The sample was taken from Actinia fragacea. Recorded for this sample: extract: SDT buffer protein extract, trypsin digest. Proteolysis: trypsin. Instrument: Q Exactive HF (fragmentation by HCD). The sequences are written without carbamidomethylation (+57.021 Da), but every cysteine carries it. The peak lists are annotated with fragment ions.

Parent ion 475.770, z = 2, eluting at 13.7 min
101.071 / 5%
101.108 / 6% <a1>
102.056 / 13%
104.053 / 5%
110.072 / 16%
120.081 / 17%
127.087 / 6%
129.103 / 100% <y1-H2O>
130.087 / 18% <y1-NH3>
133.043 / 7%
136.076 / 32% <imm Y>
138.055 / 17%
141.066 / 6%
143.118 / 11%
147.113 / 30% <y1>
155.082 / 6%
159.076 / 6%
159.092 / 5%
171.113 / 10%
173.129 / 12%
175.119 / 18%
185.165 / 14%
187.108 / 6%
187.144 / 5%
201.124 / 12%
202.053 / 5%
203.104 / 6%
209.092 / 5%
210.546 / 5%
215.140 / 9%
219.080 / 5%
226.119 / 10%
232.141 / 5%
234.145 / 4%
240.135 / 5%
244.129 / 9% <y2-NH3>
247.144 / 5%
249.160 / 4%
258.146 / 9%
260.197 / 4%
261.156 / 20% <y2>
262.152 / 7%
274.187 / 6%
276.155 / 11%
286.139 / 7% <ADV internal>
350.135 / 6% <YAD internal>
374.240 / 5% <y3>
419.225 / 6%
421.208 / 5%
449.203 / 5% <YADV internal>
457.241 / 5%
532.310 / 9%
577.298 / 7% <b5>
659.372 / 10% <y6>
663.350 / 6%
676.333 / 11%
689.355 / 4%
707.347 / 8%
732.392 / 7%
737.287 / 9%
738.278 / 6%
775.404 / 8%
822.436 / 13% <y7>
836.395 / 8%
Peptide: KYADVINK (prob. 99%)
PTMs: none | Molecular formula: C43H71N11O13 | Calculated monoisotopic mass: 949.5233 Da | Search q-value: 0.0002 | Order taken from the database: A3-V5